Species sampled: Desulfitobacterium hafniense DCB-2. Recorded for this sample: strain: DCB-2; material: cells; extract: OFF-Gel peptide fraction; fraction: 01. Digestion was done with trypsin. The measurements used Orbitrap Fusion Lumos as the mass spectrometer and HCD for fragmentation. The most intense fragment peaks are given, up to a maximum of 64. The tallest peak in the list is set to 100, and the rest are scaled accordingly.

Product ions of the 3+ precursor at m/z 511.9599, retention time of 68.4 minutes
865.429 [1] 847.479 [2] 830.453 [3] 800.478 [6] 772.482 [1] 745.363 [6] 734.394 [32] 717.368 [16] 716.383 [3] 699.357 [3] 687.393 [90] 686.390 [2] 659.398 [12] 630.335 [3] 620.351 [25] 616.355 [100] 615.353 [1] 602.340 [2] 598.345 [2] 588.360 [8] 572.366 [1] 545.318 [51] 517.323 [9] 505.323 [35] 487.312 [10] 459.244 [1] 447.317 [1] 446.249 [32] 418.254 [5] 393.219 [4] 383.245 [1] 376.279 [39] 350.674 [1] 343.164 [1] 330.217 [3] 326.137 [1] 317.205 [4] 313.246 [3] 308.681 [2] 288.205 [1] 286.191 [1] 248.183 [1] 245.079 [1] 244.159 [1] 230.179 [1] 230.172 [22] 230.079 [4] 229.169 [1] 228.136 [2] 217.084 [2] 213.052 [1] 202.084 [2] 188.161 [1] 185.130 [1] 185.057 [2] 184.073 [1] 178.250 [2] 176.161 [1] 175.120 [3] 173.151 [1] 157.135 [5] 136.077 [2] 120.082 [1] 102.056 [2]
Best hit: [TMT6plex]-SEVAAINDEK[TMT6plex]
Conf.: 99%
Could also be: none in contention
Modifications: a TMT 6/10/11-plex tag on the N-terminus and a TMT 6/10/11-plex tag on K10 | Formula: C60[13C]8H114N14[15N]2O23 | Matched intensity: 91% | Backbone bonds with an ion: 9 of 9 | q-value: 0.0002 | From protein: Phosphoglucomutase (Dhaf_2815, B8FXC0) | Location: 21-30 | Taxon: Desulfitobacterium hafniense | Neutral mass: 1532.858 Da | Residues the ladder does not order: none
Ions assigned:
865.429 [1][?] 847.479 [2][y5] 830.453 [3][y5-NH3] 800.478 [6][b6] 772.482 [1][a6] 745.363 [6][?] 734.394 [32][y4] 717.368 [16][y4-NH3] 716.383 [3][y4-H2O] 699.357 [3][?] 687.393 [90][b5] 686.390 [2][?] 659.398 [12][a5] 630.335 [3][?] 620.351 [25][y3] 616.355 [100][b4] 615.353 [1][?] 602.340 [2][y3-H2O] 598.345 [2][b4-H2O] 588.360 [8][a4] 572.366 [1][?] 545.318 [51][b3] 517.323 [9][a3] 505.323 [35][y2] 487.312 [10][y2-H2O] 459.244 [1][?] 447.317 [1][?] 446.249 [32][b2] 418.254 [5][a2] 393.219 [4][?] 383.245 [1][?] 376.279 [39][y1] 350.674 [1][?] 343.164 [1][IND internal] 330.217 [3][?] 326.137 [1][?] 317.205 [4][b1] 313.246 [3][?] 308.681 [2][?] 288.205 [1][?] 286.191 [1][?] 248.183 [1][?] 245.079 [1][DE internal] 244.159 [1][y2-H2O 2+] 230.179 [1][?] 230.172 [22][whole tag] 230.079 [4][ND internal] 229.169 [1][?] 228.136 [2][IN internal] 217.084 [2][DE-CO internal] 213.052 [1][?] 202.084 [2][ND-CO internal] 188.161 [1][?] 185.130 [1][AI internal] 185.057 [2][?] 184.073 [1][?] 178.250 [2][?] 176.161 [1][?] 175.120 [3][?] 173.151 [1][?] 157.135 [5][AI-CO internal] 136.077 [2][?] 120.082 [1][?] 102.056 [2][imm(E)]